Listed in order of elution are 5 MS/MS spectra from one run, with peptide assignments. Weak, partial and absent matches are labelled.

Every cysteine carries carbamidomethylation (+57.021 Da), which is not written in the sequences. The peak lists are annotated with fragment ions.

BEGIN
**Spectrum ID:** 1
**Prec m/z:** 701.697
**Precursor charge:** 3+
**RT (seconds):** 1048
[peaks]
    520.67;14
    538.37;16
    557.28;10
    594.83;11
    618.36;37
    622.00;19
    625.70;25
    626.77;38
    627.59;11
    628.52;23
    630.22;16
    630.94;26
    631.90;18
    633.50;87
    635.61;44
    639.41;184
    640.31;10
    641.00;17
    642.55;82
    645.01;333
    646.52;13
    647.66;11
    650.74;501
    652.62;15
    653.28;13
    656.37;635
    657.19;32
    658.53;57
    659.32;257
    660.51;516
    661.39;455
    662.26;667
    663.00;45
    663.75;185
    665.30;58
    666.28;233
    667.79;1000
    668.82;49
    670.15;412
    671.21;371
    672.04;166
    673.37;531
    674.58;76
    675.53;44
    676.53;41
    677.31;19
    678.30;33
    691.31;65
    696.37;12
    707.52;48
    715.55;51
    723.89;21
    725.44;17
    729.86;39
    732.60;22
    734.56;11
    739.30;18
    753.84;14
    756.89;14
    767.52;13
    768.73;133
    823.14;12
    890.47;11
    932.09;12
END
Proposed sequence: none found

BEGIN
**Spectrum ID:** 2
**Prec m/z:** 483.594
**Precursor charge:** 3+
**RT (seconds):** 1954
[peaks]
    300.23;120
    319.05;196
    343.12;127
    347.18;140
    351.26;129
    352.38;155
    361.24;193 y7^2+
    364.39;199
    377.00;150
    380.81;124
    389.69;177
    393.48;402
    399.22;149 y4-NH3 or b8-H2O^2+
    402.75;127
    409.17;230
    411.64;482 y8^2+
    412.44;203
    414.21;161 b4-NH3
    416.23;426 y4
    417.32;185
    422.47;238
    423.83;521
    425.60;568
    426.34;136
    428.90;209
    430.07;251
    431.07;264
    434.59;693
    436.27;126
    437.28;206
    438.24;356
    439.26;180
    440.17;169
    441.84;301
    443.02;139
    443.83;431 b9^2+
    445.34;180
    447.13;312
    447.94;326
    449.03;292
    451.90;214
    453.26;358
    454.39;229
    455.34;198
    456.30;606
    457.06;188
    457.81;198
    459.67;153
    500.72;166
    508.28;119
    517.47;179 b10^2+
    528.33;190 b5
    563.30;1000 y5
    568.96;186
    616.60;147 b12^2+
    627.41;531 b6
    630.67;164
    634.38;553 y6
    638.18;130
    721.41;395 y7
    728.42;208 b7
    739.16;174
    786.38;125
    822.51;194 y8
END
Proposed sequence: KNSTPVTSAFPTAK
Probability: 99%
Could also be: nothing close

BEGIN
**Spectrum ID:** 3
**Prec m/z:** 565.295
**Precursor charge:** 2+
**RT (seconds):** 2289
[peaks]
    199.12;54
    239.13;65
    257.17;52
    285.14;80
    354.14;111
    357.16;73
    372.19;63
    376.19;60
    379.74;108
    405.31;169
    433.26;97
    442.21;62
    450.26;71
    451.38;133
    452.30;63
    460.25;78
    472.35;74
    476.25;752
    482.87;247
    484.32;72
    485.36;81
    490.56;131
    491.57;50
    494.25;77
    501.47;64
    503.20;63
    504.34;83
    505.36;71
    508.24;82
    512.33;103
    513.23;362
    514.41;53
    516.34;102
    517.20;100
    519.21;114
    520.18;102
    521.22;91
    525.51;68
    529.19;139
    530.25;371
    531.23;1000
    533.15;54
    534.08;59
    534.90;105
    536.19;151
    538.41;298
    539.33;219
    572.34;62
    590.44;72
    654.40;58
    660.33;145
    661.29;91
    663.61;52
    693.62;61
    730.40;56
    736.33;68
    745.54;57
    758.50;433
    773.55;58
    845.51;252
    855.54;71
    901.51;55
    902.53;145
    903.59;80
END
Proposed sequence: unidentified

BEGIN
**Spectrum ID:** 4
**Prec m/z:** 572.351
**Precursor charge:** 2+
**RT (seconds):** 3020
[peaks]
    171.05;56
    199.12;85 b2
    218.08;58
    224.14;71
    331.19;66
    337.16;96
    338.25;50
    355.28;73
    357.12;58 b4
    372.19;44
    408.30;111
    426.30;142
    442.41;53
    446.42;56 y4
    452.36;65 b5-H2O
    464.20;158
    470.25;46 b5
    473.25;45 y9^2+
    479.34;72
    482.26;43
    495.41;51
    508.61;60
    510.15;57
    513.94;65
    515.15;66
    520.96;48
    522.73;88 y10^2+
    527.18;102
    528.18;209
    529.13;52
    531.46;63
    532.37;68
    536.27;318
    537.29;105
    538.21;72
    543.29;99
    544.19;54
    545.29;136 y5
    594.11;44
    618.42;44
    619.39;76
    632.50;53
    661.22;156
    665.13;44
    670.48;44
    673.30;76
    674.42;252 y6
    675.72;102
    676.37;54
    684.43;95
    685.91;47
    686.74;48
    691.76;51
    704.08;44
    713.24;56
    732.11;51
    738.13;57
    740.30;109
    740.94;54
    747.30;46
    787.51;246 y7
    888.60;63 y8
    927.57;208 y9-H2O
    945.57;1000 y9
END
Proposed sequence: VVGTIEVSLVK
Probability: 99%
Could also be: nothing close

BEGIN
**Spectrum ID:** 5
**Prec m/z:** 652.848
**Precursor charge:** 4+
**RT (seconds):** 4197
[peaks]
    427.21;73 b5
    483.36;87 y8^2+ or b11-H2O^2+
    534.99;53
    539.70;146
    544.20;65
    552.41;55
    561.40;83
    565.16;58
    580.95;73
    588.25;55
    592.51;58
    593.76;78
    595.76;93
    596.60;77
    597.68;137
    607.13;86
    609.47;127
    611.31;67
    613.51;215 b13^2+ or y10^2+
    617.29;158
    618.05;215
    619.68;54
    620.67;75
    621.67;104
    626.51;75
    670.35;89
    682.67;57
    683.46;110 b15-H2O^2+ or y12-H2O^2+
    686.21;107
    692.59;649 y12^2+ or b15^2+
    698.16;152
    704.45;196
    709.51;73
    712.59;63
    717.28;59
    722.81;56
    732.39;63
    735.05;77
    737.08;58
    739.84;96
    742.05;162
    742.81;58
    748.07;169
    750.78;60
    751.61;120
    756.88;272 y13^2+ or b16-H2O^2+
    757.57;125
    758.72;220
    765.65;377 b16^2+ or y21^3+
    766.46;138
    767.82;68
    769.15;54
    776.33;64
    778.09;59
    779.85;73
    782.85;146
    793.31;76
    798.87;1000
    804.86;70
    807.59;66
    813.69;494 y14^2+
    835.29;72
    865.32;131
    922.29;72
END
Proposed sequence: AGKGLTIVGSVLEGTFLDNHPQAQR
Probability: 90%
Could also be: nothing close

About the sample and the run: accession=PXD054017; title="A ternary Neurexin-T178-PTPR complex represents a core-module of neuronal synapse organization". Species in the dataset: Mus musculus and Rattus norvegicus. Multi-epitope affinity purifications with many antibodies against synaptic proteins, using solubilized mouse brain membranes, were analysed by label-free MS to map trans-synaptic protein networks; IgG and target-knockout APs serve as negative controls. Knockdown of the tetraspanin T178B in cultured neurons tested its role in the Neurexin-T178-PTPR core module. Conditions of this sample: material: brain membrane fraction; genotype: HA-NLGN1 knock-in; treatment: affinity purification with anti-HA-NLGN1; method: Orbitrap Elite, CID top10. The protease here was trypsin. MS2 fragmentation method: CID. Expect fragment mass errors of up to 0.5 m/z.